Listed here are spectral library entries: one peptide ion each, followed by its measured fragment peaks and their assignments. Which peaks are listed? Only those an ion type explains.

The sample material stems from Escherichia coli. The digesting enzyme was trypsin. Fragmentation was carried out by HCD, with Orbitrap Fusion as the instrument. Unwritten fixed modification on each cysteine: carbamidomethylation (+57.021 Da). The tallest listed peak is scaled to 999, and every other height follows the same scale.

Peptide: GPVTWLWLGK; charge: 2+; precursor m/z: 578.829
127.086(630) (a2)
129.102(90) (y1-H2O)
147.112(109) (y1)
155.081(999) (b2)
159.091(62) (immonium W)
169.133(103) (int. PV-CO)
197.128(65) (int. PV)
201.123(239) (int. VT)
204.134(323) (y2)
226.155(198) (a3)
254.149(252) (b3)
288.134(59) (int. TW)
300.170(97) (int. WL)
317.218(248) (y3)
327.202(59) (a4)
337.187(111) (b4-H2O)
355.197(124) (b4)
401.218(75) (int. TWL)
486.249(62) (int. WLW)
503.297(271) (y4)
616.380(218) (y5)
802.459(225) (y6)
903.506(525) (y7)
1002.574(164) (y8)
Match probability: 99%

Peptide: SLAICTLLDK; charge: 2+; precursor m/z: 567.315
129.102(75) (y1-H2O)
133.043(52) (immonium C(cam))
147.112(82) (y1)
157.133(173) (int. LA-CO)
173.128(999) (a2)
185.128(78) (int. LA)
201.123(757) (b2)
215.139(49) (int. TL)
229.118(45) (int. LD)
262.140(60) (y2)
272.160(333) (b3)
375.224(54) (y3)
589.355(70) (y5)
749.386(296) (y6)
862.469(213) (y7)
933.506(425) (y8)
Match probability: 99%